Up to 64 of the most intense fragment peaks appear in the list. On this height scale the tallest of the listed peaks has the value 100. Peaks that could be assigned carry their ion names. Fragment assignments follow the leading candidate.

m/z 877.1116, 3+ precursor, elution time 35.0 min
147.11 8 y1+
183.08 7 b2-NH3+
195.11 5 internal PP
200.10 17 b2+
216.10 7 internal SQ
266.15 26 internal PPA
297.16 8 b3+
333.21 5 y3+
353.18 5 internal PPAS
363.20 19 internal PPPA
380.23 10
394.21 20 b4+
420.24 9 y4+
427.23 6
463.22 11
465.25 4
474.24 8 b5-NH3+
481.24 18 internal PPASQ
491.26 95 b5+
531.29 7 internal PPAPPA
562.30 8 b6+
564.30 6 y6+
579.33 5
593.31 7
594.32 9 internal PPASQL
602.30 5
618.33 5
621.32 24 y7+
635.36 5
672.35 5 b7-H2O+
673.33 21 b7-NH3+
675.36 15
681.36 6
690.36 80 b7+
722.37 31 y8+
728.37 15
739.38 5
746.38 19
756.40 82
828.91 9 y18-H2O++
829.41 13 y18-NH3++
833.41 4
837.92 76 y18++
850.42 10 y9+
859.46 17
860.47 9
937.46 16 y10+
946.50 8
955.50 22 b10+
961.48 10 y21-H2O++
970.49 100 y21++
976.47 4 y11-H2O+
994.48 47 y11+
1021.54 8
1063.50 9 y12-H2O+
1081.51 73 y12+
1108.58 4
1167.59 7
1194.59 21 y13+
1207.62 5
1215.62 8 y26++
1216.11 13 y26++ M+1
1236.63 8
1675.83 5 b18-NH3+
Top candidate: AQPPPAQPPAPPASQLSGSQTGGSSSVK
Reliability: 99%
PTMs: none | Elemental formula: C112H181N33O40 | Precursor error: -0.5 ppm | Share of listed intensity explained: 77% | Source protein: Cyclin-dependent kinase 5 activator 1 (CDK5R1, Q15078) | Organism: Homo sapiens | Measured neutral mass: 2628.313 Da | Order not shown by the fragments: A1-Q2, P8-A10, P11-Q15, G23-S24, S26-V27

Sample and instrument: Organism: Homo sapiens. Fragmentation: HCD.